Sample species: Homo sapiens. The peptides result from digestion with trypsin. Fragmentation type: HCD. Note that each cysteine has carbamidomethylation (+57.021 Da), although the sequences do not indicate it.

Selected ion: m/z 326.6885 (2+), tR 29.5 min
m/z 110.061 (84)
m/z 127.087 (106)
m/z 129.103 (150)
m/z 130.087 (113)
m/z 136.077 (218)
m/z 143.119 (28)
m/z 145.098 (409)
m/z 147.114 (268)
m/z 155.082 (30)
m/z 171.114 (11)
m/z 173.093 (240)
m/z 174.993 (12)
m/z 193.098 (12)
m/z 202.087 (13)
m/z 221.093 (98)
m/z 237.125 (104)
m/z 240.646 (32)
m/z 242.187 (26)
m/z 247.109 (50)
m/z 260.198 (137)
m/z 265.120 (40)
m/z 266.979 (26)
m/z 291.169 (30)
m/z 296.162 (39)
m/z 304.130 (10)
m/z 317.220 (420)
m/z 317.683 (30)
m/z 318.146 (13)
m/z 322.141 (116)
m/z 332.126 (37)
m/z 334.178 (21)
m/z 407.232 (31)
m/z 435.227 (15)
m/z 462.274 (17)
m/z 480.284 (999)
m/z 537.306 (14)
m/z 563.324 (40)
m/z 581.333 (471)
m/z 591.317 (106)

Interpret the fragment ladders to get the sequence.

The precursor has m/z 326.6885 and charge 2+, which gives a neutral mass of 651.362 Da.

Take water plus a proton (19.018) as the start and read the y series from the C-terminus:
y1 147.114: +128.096 = K
y2 260.198: +113.084 = L/I
y3 317.220: +57.022 = G
y4 480.284: +163.064 = Y
y5 581.333: +101.049 = T
Intact peptide (MH+) less the final y ion: 71.04 = A

Sequence matched: ATYGLK (theoretical mass 651.359 Da). The ladders do not distinguish L from I.

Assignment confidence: 99%
Ion assignments:
| m/z | ion |
|---|---|
| 129.103 | y1-H2O |
| 130.087 | y1-NH3 |
| 136.077 | Y immonium |
| 143.119 | internal-GL-CO |
| 145.098 | a2 |
| 147.114 | y1 |
| 155.082 | b2-H2O |
| 171.114 | internal-GL |
| 173.093 | b2 |
| 193.098 | internal-YG-CO |
| 221.093 | internal-YG |
| 237.125 | internal-TY-CO |
| 240.646 | y4 2+ |
| 242.187 | y2-H2O |
| 247.109 | internal-TY-H2O |
| 260.198 | y2 |
| 265.120 | internal-TY |
| 291.169 | y5 2+ |
| 304.130 | internal-TYG-H2O |
| 317.220 | y3 |
| 317.683 | precursor-H2O 2+ |
| 318.146 | b3-H2O |
| 322.141 | internal-TYG |
| 334.178 | internal-YGL |
| 435.227 | internal-TYGL |
| 462.274 | y4-H2O |
| 480.284 | y4 |
| 563.324 | y5-H2O |
| 581.333 | y5 |